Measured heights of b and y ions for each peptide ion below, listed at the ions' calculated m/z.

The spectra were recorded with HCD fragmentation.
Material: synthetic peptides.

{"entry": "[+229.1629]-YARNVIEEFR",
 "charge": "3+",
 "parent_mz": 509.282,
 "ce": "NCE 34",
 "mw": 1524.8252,
 "ms2": [[602.830, 100, "b8^2"], [322.187, 85, "y2"], [538.309, 39, "b7^2"], [580.273, 23, "y4"], [175.119, 21, "y1"], [693.357, 20, "y5"], [310.690, 17, "b3^2"], [676.364, 14, "b9^2"], [367.711, 11, "b4^2"], [451.230, 11, "y3"], [473.787, 9, "b6^2"], [417.245, 7, "b5^2"], [464.271, 7, "b2"], [792.425, 5, "y6"], [906.468, 5, "y7"], [567.307, 4, "y9^2"], [393.234, 3, "b1"], [347.182, 2, "y5^2"], [620.372, 1, "b3"], [1075.610, 1, "b7"]]}

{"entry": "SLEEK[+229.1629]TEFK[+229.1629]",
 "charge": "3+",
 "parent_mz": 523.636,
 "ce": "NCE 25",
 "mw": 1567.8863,
 "ms2": [[523.344, 100, "y2"], [684.892, 44, "y7^2"], [620.371, 24, "y6^2"], [201.123, 23, "b2"], [376.276, 22, "y1"], [753.434, 22, "y4"], [555.850, 19, "y5^2"], [652.387, 19, "y3"], [408.737, 11, "b5^2"], [330.166, 8, "b3"], [459.261, 6, "b6^2"], [816.466, 5, "b5"], [377.221, 2, "y4^2"], [459.209, 2, "b4"], [597.316, 2, "b8^2"], [917.514, 2, "b6"], [262.176, 1, "y2^2"]]}

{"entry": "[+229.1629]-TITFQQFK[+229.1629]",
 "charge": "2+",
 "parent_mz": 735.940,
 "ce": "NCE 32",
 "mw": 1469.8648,
 "ms2": [[331.218, 100, "b1"], [376.276, 83, "y1"], [444.302, 79, "b2"], [1027.577, 76, "y6"], [523.344, 68, "y2"], [545.350, 67, "b3"], [651.403, 55, "y3"], [779.461, 48, "y4"], [820.477, 48, "b5"], [926.530, 48, "y5"], [948.535, 44, "b6"], [692.418, 42, "b4"], [1140.661, 39, "y7"], [1095.604, 22, "b7"]]}

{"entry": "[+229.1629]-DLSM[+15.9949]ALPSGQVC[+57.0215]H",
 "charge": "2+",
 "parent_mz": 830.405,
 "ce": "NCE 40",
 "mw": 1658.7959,
 "ms2": [[156.077, 100, "y1"], [316.107, 42, "y2"], [345.197, 39, "b1"], [763.386, 30, "b5"], [545.313, 27, "b3"], [876.470, 22, "b6"], [692.349, 18, "b4"], [458.281, 17, "b2"], [784.341, 9, "y7"], [415.176, 7, "y3"], [600.256, 3, "y5"], [687.288, 2, "y6"], [897.425, 2, "y8"]]}

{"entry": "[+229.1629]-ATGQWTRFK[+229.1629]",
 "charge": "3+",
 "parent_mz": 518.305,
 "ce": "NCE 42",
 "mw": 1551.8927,
 "ms2": [[587.335, 100, "b4"], [523.344, 87, "y2"], [376.276, 63, "y1"], [459.276, 35, "b3"], [301.207, 29, "b1"], [402.255, 20, "b2"], [626.854, 20, "y8^2"], [773.414, 16, "b5"], [515.785, 15, "b7^2"], [576.330, 9, "y7^2"], [874.462, 8, "b6"], [390.750, 6, "y4^2"], [589.319, 5, "b8^2"], [340.226, 4, "y3^2"], [483.790, 4, "y5^2"], [1151.652, 3, "y7"]]}

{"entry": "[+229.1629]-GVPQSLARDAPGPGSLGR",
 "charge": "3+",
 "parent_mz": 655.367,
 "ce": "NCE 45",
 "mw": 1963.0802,
 "ms2": [[386.260, 100, "b2"], [811.442, 73, "y9"], [287.192, 64, "b1"], [740.405, 56, "y8"], [175.119, 50, "y1"], [698.403, 33, "b5"], [577.330, 28, "b9^2"], [689.886, 28, "b12^2"], [643.352, 24, "y7"], [611.371, 23, "b4"], [586.331, 18, "y6"], [741.395, 17, "y15^2"], [926.469, 15, "y10"], [789.921, 12, "y16^2"], [232.140, 10, "y2"], [612.849, 9, "b10^2"], [345.224, 8, "y3"], [489.278, 8, "y5"], [839.455, 8, "y17^2"], [432.257, 6, "y4"], [766.923, 6, "b14^2"], [882.525, 6, "b7"], [895.492, 6, "b17^2"], [519.817, 5, "b8^2"], [293.669, 4, "y6^2"], [661.375, 4, "b11^2"], [370.706, 3, "y8^2"], [810.439, 3, "b15^2"], [1153.653, 3, "b9"], [483.313, 2, "b3"], [633.849, 2, "y13^2"], [677.365, 2, "y14^2"], [738.412, 2, "b13^2"], [173.116, 1, "y3^2"]]}

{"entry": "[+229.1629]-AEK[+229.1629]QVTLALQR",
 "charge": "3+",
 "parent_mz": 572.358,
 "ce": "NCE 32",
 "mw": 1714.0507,
 "ms2": [[650.405, 100, "b8^2"], [558.345, 80, "b6^2"], [175.119, 66, "y1"], [614.887, 52, "b7^2"], [507.821, 40, "b5^2"], [706.948, 33, "b9^2"], [701.430, 30, "y6"], [770.977, 28, "b10^2"], [458.287, 27, "b4^2"], [707.933, 21, "y10^2"], [643.411, 20, "y9^2"], [487.299, 14, "y4"], [394.258, 13, "b3^2"], [430.250, 13, "b2"], [600.383, 11, "y5"], [800.499, 8, "y7"], [301.207, 7, "b1"], [928.557, 7, "y8"], [416.262, 5, "y3"], [303.178, 3, "y2"]]}

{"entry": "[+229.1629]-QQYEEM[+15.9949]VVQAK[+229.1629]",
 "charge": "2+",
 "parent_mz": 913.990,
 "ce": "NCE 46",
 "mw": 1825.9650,
 "ms2": [[358.229, 100, "b1"], [486.287, 85, "b2"], [907.436, 55, "b5"], [778.393, 52, "b4"], [376.276, 44, "y1"], [447.313, 37, "y2"], [649.351, 36, "b3"], [575.371, 23, "y3"], [674.440, 16, "y4"], [773.508, 6, "y5"], [1054.471, 3, "b6"]]}

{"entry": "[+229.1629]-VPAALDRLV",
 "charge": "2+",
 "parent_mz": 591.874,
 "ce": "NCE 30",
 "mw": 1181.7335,
 "ms2": [[854.509, 100, "y8"], [329.239, 94, "b1"], [476.793, 34, "b7^2"], [387.271, 26, "y3"], [533.335, 14, "b8^2"], [796.477, 13, "b6"], [568.366, 9, "b4"], [231.170, 6, "y2"], [681.450, 6, "b5"], [427.758, 4, "y8^2"], [497.328, 3, "b3"], [686.420, 3, "y6"]]}

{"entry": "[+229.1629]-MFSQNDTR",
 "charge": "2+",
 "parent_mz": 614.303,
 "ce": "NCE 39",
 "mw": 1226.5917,
 "ms2": [[276.167, 100, "y2"], [952.440, 22, "b6"], [175.119, 17, "y1"], [361.211, 16, "b1"], [508.279, 13, "b2"], [595.311, 11, "b3"], [723.370, 6, "b4"], [867.396, 6, "y7"], [837.413, 4, "b5"], [720.327, 3, "y6"], [391.194, 1, "y3"]]}

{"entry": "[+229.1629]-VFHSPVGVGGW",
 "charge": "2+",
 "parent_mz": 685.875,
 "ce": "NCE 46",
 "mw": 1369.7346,
 "ms2": [[476.307, 100, "b2"], [329.239, 52, "b1"], [613.366, 36, "b3"], [700.398, 30, "b4"], [205.097, 17, "y1"], [399.229, 16, "b5^2"], [262.119, 9, "y2"], [319.140, 1, "y3"], [448.763, 1, "b6^2"], [797.451, 1, "b5"], [953.541, 1, "b7"]]}

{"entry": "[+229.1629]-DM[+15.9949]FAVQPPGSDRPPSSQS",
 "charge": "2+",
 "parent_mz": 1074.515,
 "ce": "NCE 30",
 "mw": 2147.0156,
 "ms2": [[1211.565, 100, "y12"], [937.465, 57, "b6"], [758.379, 28, "y7"], [809.406, 25, "b5"], [345.197, 22, "b1"], [602.278, 20, "y6"], [1339.624, 19, "y13"], [710.338, 17, "b4"], [1034.518, 13, "b7"], [1114.512, 13, "y11"], [1021.994, 9, "b17^2"], [1438.692, 9, "y14"], [639.301, 8, "b3"], [773.880, 7, "b12^2"], [492.233, 6, "b2"], [1509.729, 6, "y15"], [1390.651, 5, "b11"], [1017.460, 4, "y10"], [1656.798, 4, "y16"], [606.286, 3, "y12^2"], [914.448, 3, "b15^2"], [957.964, 3, "b16^2"], [960.438, 2, "y9"], [1740.858, 2, "b14"], [1803.833, 2, "y17"], [1546.752, 1, "b12"]]}